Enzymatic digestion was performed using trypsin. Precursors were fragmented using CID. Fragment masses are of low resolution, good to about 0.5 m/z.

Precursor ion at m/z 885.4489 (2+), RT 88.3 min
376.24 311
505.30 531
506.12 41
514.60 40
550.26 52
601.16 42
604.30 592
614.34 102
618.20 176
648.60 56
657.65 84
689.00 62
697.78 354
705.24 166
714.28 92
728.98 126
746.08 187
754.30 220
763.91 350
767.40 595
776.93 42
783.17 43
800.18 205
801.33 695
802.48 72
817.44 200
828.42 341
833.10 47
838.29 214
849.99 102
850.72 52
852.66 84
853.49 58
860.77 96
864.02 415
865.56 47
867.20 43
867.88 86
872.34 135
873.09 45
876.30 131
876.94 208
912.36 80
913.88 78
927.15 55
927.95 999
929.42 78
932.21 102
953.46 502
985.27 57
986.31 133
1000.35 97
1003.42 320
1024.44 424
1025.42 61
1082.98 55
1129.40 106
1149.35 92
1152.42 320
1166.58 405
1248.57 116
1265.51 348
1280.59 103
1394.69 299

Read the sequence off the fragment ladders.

The neutral mass calculated from the precursor m/z 885.4489 and charge 2+ is 1768.883 Da.

Start at 19.018 (water plus a proton) and follow the y series from the C-terminus:
y1 376.24: +357.22 = K(+229.16)
y2 505.30: +129.06 = E
y3 604.30: +99.00 = V
y4 767.40: +163.10 = Y
y(n) 953.46: +186.06 = a gap, perhaps W, or A + D, or E + G, or S + V
y(n) 1024.44: +70.98 = A
y(n) 1152.42: +127.98 = Q
y(n) 1280.59: +128.17 = Q
y(n) 1394.69: +114.10 = N
Difference between MH+ and the last y ion: 375.20 = residues not identified by this step

The b series is read from the N-terminus and starts from a proton (1.007):
b(n) 618.20: +617.19 = residues not identified by this step
b(n) 817.44: +199.24 = a gap, perhaps A + Q
b(n) 1003.42: +185.98 = a gap, perhaps W, or A + D, or E + G, or S + V
b(n) 1166.58: +163.16 = Y
b(n) 1265.51: +98.93 = V
Between the last b ion and the whole peptide (MH+ - H2O): 486.37 = a gap, perhaps E + K(+229.16)

Combined: [gap 375.20]NQQA[gap 185.98]YVEK(tmt). These steps give only the mass of each gap.

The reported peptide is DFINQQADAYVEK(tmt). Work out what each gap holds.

DFI accounts for the 375.20 gap (calc. 375.179).
DA accounts for the 185.98 gap (calc. 186.064).
Its calculated mass is 1768.883 Da, and the precursor gives 1768.883.

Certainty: 99%
Annotated peaks: 376.24 [y(1)], 505.30 [y(2)], 506.12 [y(2) isotope], 601.16 [b(5)-NH3], 604.30 [y(3)], 618.20 [b(5)], 697.78 [y(10)²⁺], 754.30 [y(11)²⁺], 767.40 [y(4)], 817.44 [b(7)], 828.42 [y(12)²⁺], 876.30 [p-H2O²⁺], 953.46 [y(6)], 985.27 [b(9)-H2O], 986.31 [b(9)-NH3], 1003.42 [b(9)], 1024.44 [y(7)], 1025.42 [y(7) isotope], 1149.35 [b(10)-NH3], 1152.42 [y(8)], 1166.58 [b(10)], 1248.57 [b(11)-NH3], 1265.51 [b(11)], 1280.59 [y(9)], 1394.69 [y(10)]